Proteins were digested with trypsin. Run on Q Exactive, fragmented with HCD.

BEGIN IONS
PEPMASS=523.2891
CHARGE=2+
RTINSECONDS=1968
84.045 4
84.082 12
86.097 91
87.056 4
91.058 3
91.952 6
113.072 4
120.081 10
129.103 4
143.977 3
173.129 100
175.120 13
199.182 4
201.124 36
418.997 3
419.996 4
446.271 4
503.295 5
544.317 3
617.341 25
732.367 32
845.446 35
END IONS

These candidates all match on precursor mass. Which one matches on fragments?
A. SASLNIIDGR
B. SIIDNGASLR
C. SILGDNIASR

Final answer: B, SIIDNGASLR. Matched b and y ions by option: 1 for A, 7 for B and 5 for C.

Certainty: 0.99
Annotated peaks: 173.129 a2; 86.097 L/I immonium; 201.124 b2; 845.446 y8; 732.367 y7; 617.341 y6; 175.120 y1; 503.295 y5; 87.056 N immonium; 446.271 y4